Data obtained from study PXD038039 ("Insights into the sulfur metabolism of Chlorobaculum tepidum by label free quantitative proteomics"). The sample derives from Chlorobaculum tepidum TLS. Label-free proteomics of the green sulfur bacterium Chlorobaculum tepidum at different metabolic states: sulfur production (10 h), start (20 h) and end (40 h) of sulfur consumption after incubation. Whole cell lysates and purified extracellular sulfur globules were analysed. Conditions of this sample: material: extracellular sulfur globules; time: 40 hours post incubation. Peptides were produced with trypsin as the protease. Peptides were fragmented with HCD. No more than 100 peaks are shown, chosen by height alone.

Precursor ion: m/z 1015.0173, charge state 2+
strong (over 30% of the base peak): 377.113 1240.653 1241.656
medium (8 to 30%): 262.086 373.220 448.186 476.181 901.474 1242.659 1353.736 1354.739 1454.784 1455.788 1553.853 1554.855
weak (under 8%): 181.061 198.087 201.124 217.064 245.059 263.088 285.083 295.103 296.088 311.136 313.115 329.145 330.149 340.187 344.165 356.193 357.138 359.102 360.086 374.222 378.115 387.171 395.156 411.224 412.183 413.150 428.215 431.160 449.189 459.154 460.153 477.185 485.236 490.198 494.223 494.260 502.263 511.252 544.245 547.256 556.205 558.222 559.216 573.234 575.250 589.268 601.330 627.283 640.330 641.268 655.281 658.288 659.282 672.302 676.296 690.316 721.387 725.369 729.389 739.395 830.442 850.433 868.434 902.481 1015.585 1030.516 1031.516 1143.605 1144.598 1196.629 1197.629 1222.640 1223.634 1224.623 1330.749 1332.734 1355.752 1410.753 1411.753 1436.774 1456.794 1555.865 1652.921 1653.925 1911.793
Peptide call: M(+15.99)NDVVTIPLEATQVEPTR
Probability: 99%
Monoisotopic mass: 2028.0198 Da
Cleavages seen: 14 of 17
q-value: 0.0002
Protein match: D-alanyl-D-alanine carboxypeptidase (dacA, Q8KCZ2)
Protein's organism: Chlorobaculum tepidum
Order not shown by the fragments: M1-N2, P16-R18
Matched peaks:
1240.653,y11
1241.656,y11 M+1
377.113,b3
1454.784,y13
476.181,b4
1455.788,y13 M+1
262.086,b2
1553.853,y14
448.186,a4
1554.855,y14 M+1
1242.659,y11 M+2
373.220,y3
1353.736,y12
901.474,y8
1354.739,y12 M+1
1456.794,y13 M+2
329.145,internal NDV
378.115,b3 M+1
1555.865,y14 M+2
658.288,b6-H2O
575.250,b5
477.185,b4 M+1
1223.634,y11-NH3
356.193,y3-NH3
1030.516,y9
412.183,b4-CH4SO
374.222,y3 M+1
360.086,b3-NH3
502.263,y4
902.481,y8 M+1
459.154,b4-NH3
245.059,b2-NH3
313.115,b3-CH4SO
1653.925,y15 M+1
449.189,a4 M+1
340.187,internal PLE
640.330,internal PLEATQ
1031.516,y9 M+1
359.102,b3-H2O
1652.921,y15
411.224,internal PLEA
1222.640,y11-H2O
198.087,b2-CH4SO
676.296,b6
547.256,a5
558.222,b5-NH3
511.252,b5-CH4SO
1143.605,y10
1144.598,y10 M+1
729.389,y6
1436.774,y13-H2O
1355.752,y12 M+2
601.330,y5
830.442,y7
485.236,y4-NH3
428.215,internal NDVV
330.149,internal NDV M+1
201.124,internal VT
263.088,b2 M+1